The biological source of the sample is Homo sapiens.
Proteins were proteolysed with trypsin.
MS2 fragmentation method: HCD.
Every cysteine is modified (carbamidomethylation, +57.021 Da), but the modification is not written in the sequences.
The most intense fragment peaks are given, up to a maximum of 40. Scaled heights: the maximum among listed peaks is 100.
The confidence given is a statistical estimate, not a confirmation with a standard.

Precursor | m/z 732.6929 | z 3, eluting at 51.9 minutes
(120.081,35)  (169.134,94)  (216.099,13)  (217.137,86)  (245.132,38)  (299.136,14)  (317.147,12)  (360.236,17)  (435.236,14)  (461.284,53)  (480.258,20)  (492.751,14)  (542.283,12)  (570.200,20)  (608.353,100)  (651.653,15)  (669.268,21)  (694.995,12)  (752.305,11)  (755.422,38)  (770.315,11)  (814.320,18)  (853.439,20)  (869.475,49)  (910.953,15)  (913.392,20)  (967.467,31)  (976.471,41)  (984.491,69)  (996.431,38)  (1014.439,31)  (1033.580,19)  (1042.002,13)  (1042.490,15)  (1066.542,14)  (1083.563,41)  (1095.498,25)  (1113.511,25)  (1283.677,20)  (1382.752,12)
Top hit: LMMDGHEVTVVDNFFTGRK (confidence 99%)
Chemical formula: C96H150N26O29S2
Error: +3.0 ppm
Source protein: UDP-glucuronic acid decarboxylase 1 (UXS1, Q8NBZ7)
Protein's organism: Homo sapiens
Precursor neutral mass: 2195.057 Da
Residues whose order the peaks leave open: G5-E7, G17-K19
Ions assigned: 608.353 (y5); 217.137 (a2); 984.491 (y8); 461.284 (y4); 976.471 (y17^2); 1083.563 (y9); 996.431 (b9-H2O); 245.132 (b2); 755.422 (y6); 120.081 (imm(F)); 1014.439 (b9); 967.467 (y8-NH3); 1113.511 (b10); 1095.498 (b10-H2O); 913.392 (b8); 853.439 (y15^2); 1283.677 (y11); 814.320 (b7); 360.236 (y3); 910.953 (y16^2); 1066.542 (y9-NH3); 492.751 (y8^2); 435.236 (y7^2); 1042.002 (y18^2); 542.283 (y9^2); 1382.752 (y12); 694.995 (y18^3)